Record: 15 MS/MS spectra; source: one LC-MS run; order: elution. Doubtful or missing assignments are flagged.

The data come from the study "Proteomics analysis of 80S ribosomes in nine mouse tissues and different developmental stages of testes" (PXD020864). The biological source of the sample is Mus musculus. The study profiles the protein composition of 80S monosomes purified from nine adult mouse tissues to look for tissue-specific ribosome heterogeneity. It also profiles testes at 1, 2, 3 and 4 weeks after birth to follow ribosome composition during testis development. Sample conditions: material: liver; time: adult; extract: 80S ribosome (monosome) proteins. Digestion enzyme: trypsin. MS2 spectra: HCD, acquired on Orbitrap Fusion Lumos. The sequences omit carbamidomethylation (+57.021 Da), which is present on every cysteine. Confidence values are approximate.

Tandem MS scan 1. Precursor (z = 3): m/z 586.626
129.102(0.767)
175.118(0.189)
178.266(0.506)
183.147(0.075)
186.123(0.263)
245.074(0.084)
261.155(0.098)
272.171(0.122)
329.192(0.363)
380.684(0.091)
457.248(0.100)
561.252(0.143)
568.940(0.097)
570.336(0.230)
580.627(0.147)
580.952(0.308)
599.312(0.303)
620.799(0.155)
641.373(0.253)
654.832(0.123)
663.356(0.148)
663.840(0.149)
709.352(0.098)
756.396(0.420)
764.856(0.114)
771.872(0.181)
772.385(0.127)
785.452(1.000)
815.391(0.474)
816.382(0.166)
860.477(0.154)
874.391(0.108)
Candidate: KSTDEPSEKDALQPGR - 99%
Modifications: none; Source protein: Fructose-1,6-bisphosphatase 1 (Fbp1, Q9QXD6)
Explained peaks: 175.118 y1; 245.074 int. DE; 329.192 y3; 457.248 y4; 561.252 b5; 570.336 y5; 580.627 parent-H2O^3+; 580.952 parent-NH3^3+; 599.312 y11^2+; 641.373 y6; 654.832 y12-H2O^2+; 663.840 y12^2+; 756.396 y7; 771.872 y14^2+; 815.391 y15^2+

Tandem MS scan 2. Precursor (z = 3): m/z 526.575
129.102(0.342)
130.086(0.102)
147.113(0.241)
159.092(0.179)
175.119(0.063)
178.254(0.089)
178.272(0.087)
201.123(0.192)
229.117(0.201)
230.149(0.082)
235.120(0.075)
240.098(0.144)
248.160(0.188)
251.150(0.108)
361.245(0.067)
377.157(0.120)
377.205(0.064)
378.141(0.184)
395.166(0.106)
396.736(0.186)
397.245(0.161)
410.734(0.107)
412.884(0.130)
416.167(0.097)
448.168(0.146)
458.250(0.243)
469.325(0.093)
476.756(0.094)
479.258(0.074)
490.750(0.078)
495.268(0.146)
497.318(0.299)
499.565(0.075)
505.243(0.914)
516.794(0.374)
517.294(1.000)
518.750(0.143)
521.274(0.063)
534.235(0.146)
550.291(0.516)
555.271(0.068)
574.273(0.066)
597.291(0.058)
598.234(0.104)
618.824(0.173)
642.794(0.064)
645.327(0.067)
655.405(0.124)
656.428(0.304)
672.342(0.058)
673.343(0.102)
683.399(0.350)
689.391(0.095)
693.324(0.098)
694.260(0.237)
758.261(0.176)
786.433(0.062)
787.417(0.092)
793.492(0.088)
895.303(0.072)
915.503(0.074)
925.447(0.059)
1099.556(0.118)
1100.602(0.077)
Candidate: RAVGIWHCGSCM[+15.9949]K - 99%
Modifications: oxidation on M12; Source protein: Large ribosomal subunit protein eL43 (Rpl37a, P61514)
Explained peaks: 129.102 y1-H2O; 130.086 y1-NH3; 147.113 y1; 159.092 W immonium; 230.149 y2-CH4SO; 410.734 b7^2+; 416.167 y7-CH4SO^2+; 448.168 y7^2+; 469.325 a5; 490.750 b8^2+; 497.318 b5; 505.243 parent-CH4SO^3+; 534.235 y5-CH4SO; 598.234 y5; 642.794 b11^2+; 655.405 a6; 683.399 b6; 758.261 y6

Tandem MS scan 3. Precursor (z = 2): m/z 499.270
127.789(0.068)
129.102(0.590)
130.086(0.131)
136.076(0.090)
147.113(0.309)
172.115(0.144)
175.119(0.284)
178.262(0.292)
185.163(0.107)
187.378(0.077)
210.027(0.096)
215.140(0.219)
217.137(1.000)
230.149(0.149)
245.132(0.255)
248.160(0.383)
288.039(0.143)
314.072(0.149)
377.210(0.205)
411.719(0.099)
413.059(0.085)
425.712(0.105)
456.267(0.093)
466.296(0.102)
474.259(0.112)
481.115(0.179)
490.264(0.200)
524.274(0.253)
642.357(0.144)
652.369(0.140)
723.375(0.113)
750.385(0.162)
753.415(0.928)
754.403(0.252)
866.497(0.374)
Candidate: MLTKFETK - 99%
Modifications: none; Source protein: Coatomer subunit alpha (Copa, Q8CIE6)
Explained peaks: 129.102 y1-H2O; 130.086 y1-NH3; 147.113 y1; 215.140 int. LT; 217.137 a2; 230.149 y2-H2O; 245.132 b2; 248.160 y2; 456.267 b4-H2O; 490.264 parent-H2O^2+; 524.274 y4; 652.369 y5; 750.385 b6; 753.415 y6; 866.497 y7

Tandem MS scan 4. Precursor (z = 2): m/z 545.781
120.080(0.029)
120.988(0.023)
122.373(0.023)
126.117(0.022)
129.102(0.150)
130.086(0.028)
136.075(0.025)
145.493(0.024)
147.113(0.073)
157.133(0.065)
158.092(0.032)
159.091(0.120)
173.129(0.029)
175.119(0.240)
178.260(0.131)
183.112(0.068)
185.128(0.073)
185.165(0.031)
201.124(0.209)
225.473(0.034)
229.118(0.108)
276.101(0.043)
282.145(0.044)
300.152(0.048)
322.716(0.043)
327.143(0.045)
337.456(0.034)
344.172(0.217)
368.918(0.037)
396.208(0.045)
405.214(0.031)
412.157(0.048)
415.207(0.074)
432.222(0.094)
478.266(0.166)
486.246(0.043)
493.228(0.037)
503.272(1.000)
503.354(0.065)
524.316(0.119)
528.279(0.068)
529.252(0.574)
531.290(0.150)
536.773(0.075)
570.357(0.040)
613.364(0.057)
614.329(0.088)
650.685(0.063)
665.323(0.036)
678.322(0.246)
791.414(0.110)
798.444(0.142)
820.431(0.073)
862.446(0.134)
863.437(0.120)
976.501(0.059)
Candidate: EVALM[+15.9949]VQER - 99%
Modifications: oxidation on M5; Source protein: Alpha-aminoadipic semialdehyde dehydrogenase (Aldh7a1, Q9DBF1)
Explained peaks: 158.092 y1-NH3; 175.119 y1; 201.124 a2; 229.118 b2; 282.145 b3-H2O; 300.152 b3; 396.208 y6^2+; 432.222 y3; 531.290 y4; 536.773 parent-H2O^2+; 614.329 y5-CH4SO; 678.322 y5; 791.414 y6; 798.444 y7-CH4SO; 862.446 y7

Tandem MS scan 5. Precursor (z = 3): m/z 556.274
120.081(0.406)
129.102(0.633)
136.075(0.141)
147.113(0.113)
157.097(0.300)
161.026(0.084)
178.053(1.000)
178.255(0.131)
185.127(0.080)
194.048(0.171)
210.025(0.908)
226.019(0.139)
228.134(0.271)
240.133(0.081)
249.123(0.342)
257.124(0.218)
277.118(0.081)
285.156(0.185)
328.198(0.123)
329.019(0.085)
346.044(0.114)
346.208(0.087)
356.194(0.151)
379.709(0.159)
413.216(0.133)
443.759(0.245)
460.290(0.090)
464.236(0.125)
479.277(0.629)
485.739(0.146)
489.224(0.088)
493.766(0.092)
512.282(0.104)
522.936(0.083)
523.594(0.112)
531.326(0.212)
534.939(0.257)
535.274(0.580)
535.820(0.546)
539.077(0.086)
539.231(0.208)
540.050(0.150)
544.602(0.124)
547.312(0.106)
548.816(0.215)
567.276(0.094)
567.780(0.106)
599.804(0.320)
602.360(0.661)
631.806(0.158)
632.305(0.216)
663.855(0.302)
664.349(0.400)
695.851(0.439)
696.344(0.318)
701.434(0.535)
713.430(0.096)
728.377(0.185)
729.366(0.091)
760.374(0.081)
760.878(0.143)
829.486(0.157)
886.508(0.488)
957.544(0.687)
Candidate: FEKEM[+15.9949]IDRIPCGR - 90%
Modifications: oxidation on M5; Source protein: 2,4-dienoyl-CoA reductase [(3E)-enoyl-CoA-producing], mitochondrial (Decr1, Q9CQ62)
Explained peaks: 120.081 F immonium; 249.123 a2; 277.118 b2; 379.709 y6^2+; 464.236 y11^3+; 489.224 y4; 493.766 y8^2+; 534.939 parent-CH4SO^3+; 567.276 y9^2+; 567.780 y9^2+ M+1; 599.804 y10-CH4SO^2+; 631.806 y10^2+; 632.305 y10^2+ M+1; 663.855 y11-CH4SO^2+; 695.851 y11^2+; 728.377 y12-CH4SO^2+; 760.374 y12^2+; 760.878 y12^2+ M+1

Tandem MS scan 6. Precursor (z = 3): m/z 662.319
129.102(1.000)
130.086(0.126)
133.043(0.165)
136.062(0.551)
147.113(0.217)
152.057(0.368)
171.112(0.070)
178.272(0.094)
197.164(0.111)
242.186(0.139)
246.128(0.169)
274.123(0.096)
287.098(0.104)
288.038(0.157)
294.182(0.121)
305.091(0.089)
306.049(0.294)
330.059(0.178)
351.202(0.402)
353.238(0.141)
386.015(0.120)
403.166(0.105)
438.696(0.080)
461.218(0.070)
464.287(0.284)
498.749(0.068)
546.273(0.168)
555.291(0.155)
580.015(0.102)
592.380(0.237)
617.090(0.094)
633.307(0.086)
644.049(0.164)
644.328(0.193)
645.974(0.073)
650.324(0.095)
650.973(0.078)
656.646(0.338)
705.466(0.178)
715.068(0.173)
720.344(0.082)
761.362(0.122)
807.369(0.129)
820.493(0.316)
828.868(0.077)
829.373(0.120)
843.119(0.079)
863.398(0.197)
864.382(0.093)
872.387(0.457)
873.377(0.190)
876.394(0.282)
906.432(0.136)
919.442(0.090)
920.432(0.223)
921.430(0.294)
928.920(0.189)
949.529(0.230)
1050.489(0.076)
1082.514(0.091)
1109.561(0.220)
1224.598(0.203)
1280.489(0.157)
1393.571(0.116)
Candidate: KLSGCSQDCEDLKIGFK - 99%
Modifications: only the fixed ones; Source protein: Prolow-density lipoprotein receptor-related protein 1 (Lrp1, Q91ZX7)
Explained peaks: 129.102 y1-H2O; 130.086 y1-NH3; 133.043 C(cam) immonium; 147.113 y1; 171.112 int. IG; 242.186 b2; 294.182 y2; 305.091 int. SGC; 351.202 y3; 353.238 y6^2+; 438.696 b8^2+; 464.287 y4; 546.273 b5; 555.291 y9^2+; 592.380 y5; 633.307 b6; 656.646 parent-NH3^3+; 705.466 y6; 720.344 y12^2+; 761.362 b7; 820.493 y7; 828.868 y14^2+; 829.373 y14^2+ M+1; 872.387 y15^2+; 876.394 b8; 920.432 y16-NH3^2+; 928.920 y16^2+; 949.529 y8; 1109.561 y9; 1224.598 y10; 1280.489 b11; 1393.571 b12

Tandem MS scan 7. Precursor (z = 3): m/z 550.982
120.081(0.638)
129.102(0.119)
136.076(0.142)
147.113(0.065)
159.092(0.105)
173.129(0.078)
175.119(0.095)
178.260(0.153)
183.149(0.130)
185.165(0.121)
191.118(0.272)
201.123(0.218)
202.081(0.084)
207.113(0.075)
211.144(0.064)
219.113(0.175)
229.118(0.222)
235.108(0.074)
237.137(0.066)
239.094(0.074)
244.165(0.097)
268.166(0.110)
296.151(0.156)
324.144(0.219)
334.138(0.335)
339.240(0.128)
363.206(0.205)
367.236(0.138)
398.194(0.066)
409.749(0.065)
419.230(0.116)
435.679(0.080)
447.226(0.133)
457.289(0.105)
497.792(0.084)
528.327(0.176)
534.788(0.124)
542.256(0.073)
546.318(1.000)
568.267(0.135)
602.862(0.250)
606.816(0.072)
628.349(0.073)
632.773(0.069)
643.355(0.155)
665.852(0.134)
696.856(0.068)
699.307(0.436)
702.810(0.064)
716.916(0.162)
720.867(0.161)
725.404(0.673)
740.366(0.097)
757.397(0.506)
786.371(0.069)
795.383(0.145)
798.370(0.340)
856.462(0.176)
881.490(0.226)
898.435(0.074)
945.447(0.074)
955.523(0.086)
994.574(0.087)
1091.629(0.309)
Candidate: FADILPLGVPHKTSR - 99%
Modifications: none; Source protein: Cytochrome P450 (Cyp2d22, Q9JKY7)
Explained peaks: 120.081 F immonium; 175.119 y1; 183.149 int. LP-CO; 191.118 a2; 201.123 int. DI-CO; 211.144 int. LP; 219.113 b2; 229.118 int. DI; 268.166 int. PLG; 334.138 b3; 363.206 y6^2+; 367.236 int. PLGV; 419.230 a4; 447.226 b4; 497.792 y9^2+; 546.318 y10^2+; 602.862 y11^2+; 628.349 y5; 716.916 y13^2+; 725.404 y6; 881.490 y8; 994.574 y9; 1091.629 y10
Looks chimeric with: HWPFMVVNDAGRPK, 3+, precursor 551.95. Ions: 147.113 y1; 244.165 y2; 324.144 b2; 457.289 y4; 528.327 y5; 568.267 b4; 643.355 y6; 699.307 b5; 757.397 y7; 798.370 b6; 856.462 y8; 955.523 y9

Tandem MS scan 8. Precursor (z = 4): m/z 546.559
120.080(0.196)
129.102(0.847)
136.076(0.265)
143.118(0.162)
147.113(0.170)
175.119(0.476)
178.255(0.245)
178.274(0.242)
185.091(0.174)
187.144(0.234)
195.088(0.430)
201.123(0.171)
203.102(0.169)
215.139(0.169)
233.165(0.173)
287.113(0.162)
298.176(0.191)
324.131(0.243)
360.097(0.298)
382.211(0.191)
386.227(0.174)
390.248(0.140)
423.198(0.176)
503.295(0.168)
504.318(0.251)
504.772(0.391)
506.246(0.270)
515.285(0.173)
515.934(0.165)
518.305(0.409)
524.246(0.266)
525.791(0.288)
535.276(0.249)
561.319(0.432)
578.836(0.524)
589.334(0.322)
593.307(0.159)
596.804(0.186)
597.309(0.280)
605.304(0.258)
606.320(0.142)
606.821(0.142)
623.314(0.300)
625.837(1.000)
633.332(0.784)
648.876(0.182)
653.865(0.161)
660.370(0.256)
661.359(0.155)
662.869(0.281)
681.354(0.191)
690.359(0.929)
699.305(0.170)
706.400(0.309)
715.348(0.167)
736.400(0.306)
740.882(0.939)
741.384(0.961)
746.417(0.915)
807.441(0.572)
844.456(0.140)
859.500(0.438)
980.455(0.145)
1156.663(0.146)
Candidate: GHEVTVLKYPSIIIDQSKR - 99%
Modifications: none; Source protein: UDP-glucuronosyltransferase 2A3 (Ugt2a3, Q8BWQ1)
Explained peaks: 136.076 Y immonium; 175.119 y1; 195.088 b2; 298.176 int. PSI; 324.131 b3; 386.227 y10^3+; 390.248 y3; 423.198 b4; 504.318 int. VLKY; 518.305 y4; 524.246 b5; 578.836 y10^2+; 605.304 b6-H2O; 606.320 b11^2+; 606.821 b11^2+ M+1; 623.314 b6; 633.332 y5; 653.865 b12-H2O^2+; 660.370 y11^2+; 662.869 b12^2+; 736.400 b7; 746.417 y6; 859.500 y7; 1156.663 y10

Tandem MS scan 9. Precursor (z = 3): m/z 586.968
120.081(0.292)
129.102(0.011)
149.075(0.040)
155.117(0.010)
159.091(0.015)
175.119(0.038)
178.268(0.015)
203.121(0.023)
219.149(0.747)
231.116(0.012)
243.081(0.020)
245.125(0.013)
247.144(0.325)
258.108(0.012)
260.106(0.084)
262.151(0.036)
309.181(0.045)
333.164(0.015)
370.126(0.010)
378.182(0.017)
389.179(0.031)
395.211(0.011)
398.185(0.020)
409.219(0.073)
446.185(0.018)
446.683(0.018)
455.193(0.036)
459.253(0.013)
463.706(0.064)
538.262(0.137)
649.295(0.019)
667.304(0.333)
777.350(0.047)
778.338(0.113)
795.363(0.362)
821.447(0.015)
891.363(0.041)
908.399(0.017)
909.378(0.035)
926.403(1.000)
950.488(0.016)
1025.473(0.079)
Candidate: KACNVVHEFTDAVIR - 60% / another sequence or form - 40%
Explained peaks: 120.081 F immonium; 175.119 y1; 821.447 y7; 950.488 y8
Looks chimeric with: FVMQEEFSR, 2+, precursor 586.77. Ions: 247.144 b2; 262.151 y2; 378.182 b3; 409.219 y3; 538.262 y4; 667.304 y5; 795.363 y6; 926.403 y7; 1025.473 y8

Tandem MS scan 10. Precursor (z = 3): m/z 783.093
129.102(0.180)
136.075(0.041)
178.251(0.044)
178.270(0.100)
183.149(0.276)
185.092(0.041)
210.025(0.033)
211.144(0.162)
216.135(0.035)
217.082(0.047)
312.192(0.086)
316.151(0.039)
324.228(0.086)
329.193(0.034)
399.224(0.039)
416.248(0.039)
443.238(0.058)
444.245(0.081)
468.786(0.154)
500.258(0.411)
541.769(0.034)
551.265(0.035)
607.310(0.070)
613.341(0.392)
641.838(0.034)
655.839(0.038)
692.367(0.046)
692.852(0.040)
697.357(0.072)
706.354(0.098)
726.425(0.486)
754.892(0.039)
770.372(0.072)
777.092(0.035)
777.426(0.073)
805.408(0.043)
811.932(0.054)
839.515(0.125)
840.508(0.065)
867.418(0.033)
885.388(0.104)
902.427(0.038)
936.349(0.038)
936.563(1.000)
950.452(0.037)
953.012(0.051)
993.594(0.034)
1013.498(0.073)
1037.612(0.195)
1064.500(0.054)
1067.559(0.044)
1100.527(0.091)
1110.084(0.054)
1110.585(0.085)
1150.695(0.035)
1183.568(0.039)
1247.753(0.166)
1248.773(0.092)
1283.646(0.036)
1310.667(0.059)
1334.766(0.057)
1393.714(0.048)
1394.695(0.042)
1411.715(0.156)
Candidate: KSEVYYDKSPLTPILLGNPGR - 99%
Modifications: none; Source protein: 11-beta-hydroxysteroid dehydrogenase 1 (Hsd11b1, P50172)
Explained peaks: 136.075 Y immonium; 183.149 int. PL-CO; 185.092 int. SP; 211.144 int. PL; 216.135 b2; 217.082 int. SE; 312.192 int. PLT; 316.151 int. SEV; 324.228 int. PIL; 329.193 y3; 399.224 int. SPLT; 416.248 a4; 443.238 y4; 444.245 b4; 468.786 y9^2+; 500.258 y5; 541.769 b9-H2O^2+; 607.310 b5; 613.341 y6; 655.839 b11^2+; 697.357 b12-H2O^2+; 706.354 b12^2+; 726.425 y7; 754.892 b13^2+; 770.372 b6; 777.092 parent-H2O^3+; 777.426 parent-NH3^3+; 839.515 y8; 885.388 b7; 936.563 y9; 953.012 b17^2+; 1013.498 b8; 1037.612 y10; 1100.527 b9; 1110.084 y20^2+; 1110.585 y20^2+ M+1; 1150.695 y11; 1247.753 y12; 1310.667 b11; 1334.766 y13; 1393.714 b12-H2O; 1394.695 b12-NH3; 1411.715 b12

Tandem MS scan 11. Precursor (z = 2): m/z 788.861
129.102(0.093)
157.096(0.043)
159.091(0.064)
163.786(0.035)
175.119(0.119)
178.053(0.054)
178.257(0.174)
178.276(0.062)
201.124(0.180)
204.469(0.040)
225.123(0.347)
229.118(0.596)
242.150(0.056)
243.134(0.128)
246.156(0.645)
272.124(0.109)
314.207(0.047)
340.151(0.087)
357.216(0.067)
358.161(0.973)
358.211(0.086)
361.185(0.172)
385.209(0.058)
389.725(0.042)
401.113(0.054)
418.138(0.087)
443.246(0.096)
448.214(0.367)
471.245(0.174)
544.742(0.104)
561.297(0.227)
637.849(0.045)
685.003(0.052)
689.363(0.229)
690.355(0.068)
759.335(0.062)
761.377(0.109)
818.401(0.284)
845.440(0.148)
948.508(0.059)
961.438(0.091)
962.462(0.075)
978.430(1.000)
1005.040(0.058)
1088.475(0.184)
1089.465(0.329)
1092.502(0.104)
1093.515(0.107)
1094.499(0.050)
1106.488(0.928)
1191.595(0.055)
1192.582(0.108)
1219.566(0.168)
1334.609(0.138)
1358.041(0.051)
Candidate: [+42.0106]-SLDIQCEQLSDAR - 90%
Modifications: acetylation on the N-terminus; Source protein: Ribonuclease inhibitor (Rnh1, Q91VI7)
Explained peaks: 175.119 y1; 201.124 int. LS; 225.123 b2-H2O; 229.118 int. LD; 242.150 int. IQ; 243.134 b2; 246.156 y2; 340.151 b3-H2O; 358.161 b3; 361.185 y3; 418.138 int. QCE; 443.246 a4; 448.214 y4; 471.245 b4; 544.742 y9-H2O^2+; 561.297 y5; 689.363 y6; 759.335 b6; 818.401 y7; 978.430 y8; 1088.475 y9-H2O; 1089.465 y9-NH3; 1106.488 y9; 1219.566 y10; 1334.609 y11

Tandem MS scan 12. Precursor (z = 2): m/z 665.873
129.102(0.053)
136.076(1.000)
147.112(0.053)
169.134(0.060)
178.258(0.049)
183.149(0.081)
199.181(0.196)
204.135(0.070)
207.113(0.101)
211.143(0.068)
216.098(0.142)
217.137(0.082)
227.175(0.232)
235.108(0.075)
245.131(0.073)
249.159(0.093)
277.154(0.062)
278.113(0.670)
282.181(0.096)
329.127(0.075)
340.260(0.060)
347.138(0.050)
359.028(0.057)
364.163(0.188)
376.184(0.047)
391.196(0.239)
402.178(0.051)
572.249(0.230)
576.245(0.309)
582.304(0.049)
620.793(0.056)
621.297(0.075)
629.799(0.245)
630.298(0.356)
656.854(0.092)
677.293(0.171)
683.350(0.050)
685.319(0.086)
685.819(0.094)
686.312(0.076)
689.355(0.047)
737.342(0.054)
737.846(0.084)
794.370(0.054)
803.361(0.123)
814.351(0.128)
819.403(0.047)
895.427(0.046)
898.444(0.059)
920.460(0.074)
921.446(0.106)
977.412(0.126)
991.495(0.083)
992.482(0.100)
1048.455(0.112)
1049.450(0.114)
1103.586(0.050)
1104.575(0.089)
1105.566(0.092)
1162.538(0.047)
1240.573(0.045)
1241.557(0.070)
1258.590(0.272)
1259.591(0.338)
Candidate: LLLATMEALNGGK - 90%
Modifications: none; Source protein: Aldehyde dehydrogenase 1A1 (Aldh1a1, P24549)
Explained peaks: 129.102 y1-H2O; 147.112 y1; 199.181 a2; 204.135 y2; 227.175 b2; 340.260 b3; 819.403 y8; 920.460 y9; 991.495 y10; 1104.575 y11

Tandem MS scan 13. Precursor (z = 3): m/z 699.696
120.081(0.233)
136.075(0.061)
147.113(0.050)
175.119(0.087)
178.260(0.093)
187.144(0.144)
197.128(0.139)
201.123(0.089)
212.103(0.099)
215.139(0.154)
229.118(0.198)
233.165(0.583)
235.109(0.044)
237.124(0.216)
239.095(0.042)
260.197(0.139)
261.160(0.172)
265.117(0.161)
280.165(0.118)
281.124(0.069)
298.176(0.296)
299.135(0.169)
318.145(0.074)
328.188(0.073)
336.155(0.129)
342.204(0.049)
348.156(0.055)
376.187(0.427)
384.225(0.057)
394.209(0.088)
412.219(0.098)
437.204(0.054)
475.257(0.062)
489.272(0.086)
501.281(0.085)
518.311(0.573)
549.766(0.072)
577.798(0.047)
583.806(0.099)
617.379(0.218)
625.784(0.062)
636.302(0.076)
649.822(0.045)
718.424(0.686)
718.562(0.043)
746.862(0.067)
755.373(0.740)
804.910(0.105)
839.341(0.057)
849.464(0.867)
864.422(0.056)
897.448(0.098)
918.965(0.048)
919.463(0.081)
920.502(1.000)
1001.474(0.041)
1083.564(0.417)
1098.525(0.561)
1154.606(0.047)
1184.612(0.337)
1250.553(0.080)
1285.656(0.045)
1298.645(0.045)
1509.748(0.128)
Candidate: FIDLVPNSLPHEVTCDIK - 99%
Modifications: only the fixed ones; Source protein: Cytochrome P450 2C50 (Cyp2c50, Q91X77)
Explained peaks: 120.081 F immonium; 147.113 y1; 233.165 a2; 260.197 y2; 261.160 b2; 280.165 int. SLP-H2O; 281.124 int. PNS-H2O; 298.176 int. SLP; 299.135 int. PNS; 328.188 int. DLV; 342.204 int. IDL; 376.187 b3; 412.219 int. PNSL; 489.272 b4; 549.766 y9^2+; 636.302 y5; 649.822 y11^2+; 746.862 y13-NH3^2+; 755.373 y13^2+; 804.910 y14^2+; 864.422 y7; 918.965 y16^2+; 919.463 y16^2+ M+1; 1001.474 y8; 1098.525 y9; 1298.645 y11; 1509.748 y13
Looks chimeric with: LTTYAMTVPFVR, 2+, precursor 699.88. Ions: 175.119 y1; 215.139 b2; 518.311 y4; 617.379 y5; 718.424 y6; 849.464 y7; 920.502 y8; 1083.564 y9; 1184.612 y10; 1285.656 y11

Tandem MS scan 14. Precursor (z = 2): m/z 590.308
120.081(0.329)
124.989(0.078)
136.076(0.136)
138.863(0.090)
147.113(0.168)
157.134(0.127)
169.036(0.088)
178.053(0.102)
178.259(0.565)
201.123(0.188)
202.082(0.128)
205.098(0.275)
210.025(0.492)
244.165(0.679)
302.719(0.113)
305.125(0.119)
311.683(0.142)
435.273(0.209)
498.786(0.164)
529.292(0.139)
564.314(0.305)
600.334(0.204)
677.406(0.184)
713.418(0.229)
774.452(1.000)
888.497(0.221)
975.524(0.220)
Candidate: FGSNPLEFLR - 99%
Modifications: none; Source protein: Cytochrome P450 7A1 (Cyp7a1, Q64505)
Explained peaks: 120.081 F immonium; 202.082 int. SN; 205.098 b2; 435.273 y3; 564.314 y4; 677.406 y5; 774.452 y6; 888.497 y7; 975.524 y8

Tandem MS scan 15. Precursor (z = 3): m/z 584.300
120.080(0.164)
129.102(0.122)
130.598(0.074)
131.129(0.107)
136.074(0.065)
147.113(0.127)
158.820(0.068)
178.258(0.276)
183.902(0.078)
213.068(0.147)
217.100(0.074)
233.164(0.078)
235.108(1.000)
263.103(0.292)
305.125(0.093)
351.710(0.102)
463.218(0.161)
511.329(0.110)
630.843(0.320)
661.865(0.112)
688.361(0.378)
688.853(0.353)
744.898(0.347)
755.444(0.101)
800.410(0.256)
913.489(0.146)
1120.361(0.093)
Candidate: DFIDSFLIHMQKEK - 90%
Modifications: none; Source protein: Cytochrome P450 2A12 (Cyp2a12, P56593)
Explained peaks: 120.080 F immonium; 129.102 y1-H2O; 147.113 y1; 235.108 a2; 263.103 b2; 463.218 int. FIDS; 630.843 y10^2+; 688.361 y11^2+; 744.898 y12^2+; 800.410 y6; 913.489 y7